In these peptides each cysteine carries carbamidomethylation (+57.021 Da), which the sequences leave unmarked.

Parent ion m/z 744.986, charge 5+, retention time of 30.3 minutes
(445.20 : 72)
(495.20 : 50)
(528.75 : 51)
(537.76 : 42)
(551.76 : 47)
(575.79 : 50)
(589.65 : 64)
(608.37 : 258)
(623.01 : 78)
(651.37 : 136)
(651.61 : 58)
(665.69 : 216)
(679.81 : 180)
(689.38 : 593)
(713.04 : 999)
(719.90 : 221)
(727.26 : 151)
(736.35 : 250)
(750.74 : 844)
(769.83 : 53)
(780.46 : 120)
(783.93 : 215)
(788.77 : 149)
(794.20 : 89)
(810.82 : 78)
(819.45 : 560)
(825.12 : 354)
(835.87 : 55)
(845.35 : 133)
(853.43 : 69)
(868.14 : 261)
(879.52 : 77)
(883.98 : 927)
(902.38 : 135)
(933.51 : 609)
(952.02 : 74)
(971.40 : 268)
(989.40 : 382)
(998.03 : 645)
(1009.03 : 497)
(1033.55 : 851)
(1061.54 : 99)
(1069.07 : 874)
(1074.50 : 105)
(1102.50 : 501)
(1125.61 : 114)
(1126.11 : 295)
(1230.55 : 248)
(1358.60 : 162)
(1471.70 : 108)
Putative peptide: [Acetyl]-MESNRGQGSIQQLLAAEVEAQHIVNAARTAKMAR
Match confidence: strong
Competing matches: nothing close
PTMs: acetylation on the N-terminus
Molecular formula: C154H262N52O51S2
Calculated mass: 3719.8948 Da
Matched intensity: 80%
Bonds covered: 16 of 33
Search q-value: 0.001
Protein match: V-type proton ATPase subunit G1 (VHA-G1, O82628)
Organism: Arabidopsis thaliana
Precursor neutral mass: 3719.894 Da
Order not fixed by the main ion series: M1-Q7, I23-R34
Peak assignments: 495.20 (b9++); 551.76 (b10++); 589.65 (y16+++); 651.37 (y12++); 665.69 (y18+++); 679.81 (b12++); 689.38 (y19+++); 713.04 (y20+++); 719.90 (y13++); 736.35 (b13++); 750.74 (y21+++); 783.93 (y14++); 819.45 (y15++); 845.35 (b7); 883.98 (y16++); 902.38 (b8); 933.51 (y17++); 971.40 (b9-H2O); 989.40 (b9); 998.03 (y18++); 1033.55 (y19++); 1069.07 (y20++); 1074.50 (a10); 1102.50 (b10); 1125.61 (y21++); 1126.11 (y21++ M+1); 1230.55 (b11); 1358.60 (b12); 1471.70 (b13)

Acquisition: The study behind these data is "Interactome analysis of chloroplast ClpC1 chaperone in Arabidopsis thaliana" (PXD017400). Sample origin: Arabidopsis thaliana. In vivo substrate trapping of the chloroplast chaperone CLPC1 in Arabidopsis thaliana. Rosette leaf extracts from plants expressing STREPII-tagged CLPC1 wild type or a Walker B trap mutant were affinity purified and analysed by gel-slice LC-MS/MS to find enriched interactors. Sample details: material: rosette leaf, StrepTactin affinity eluate. Digested with trypsin. The instrument in this experiment was Q Exactive.